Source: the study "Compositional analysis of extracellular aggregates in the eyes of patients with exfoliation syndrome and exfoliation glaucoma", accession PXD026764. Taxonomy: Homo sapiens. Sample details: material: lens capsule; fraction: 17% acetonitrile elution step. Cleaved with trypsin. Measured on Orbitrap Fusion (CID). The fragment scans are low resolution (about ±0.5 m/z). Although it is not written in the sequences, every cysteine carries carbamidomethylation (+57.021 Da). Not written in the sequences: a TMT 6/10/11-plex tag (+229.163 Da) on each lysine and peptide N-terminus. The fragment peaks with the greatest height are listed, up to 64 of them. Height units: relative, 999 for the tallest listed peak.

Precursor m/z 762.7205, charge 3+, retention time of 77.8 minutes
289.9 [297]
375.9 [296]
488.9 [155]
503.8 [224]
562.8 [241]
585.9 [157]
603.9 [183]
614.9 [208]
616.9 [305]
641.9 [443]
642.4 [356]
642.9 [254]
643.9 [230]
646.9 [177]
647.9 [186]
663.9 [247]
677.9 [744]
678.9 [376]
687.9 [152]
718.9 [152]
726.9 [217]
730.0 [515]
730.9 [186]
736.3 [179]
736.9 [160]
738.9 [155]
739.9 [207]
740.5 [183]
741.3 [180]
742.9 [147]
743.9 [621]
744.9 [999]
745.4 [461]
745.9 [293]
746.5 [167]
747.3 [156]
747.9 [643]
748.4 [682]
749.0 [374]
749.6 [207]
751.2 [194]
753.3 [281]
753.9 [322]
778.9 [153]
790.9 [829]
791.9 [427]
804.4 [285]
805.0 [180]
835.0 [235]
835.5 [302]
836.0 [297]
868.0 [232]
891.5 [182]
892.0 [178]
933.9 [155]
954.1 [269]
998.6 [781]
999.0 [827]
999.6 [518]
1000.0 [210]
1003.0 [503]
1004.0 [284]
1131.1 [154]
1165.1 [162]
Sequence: AFDDIPN[+0.9840]SELSHLIVDDR, probability 95%
Chemical formula: C97[13C]4H157N24[15N]O35 | Calculated mass: 2285.1378 Da | Error: +0.8 ppm | Explained intensity: 40% | Organism: Homo sapiens | Residues whose order the peaks leave open: A1-D3, P6-N7, S8-L10, S11-H12, V15-D16, D17-R18
Fragment ions: y2 289.9 | y4 503.8 | y5 616.9 | y6 730.0 | y8 954.1 | y11++ 641.9 | y13++ 748.4 | y14++ 804.4 | b3 562.8 | b4 677.9 | b5 790.9 | b7 1003.0 | b12++ 778.9 | b13++ 835.5 | b14++ 891.5 | b16++ 999.0 | b4 M+1 678.9 | y6 M+1 730.9 | b5 M+1 791.9 | b7 M+1 1004.0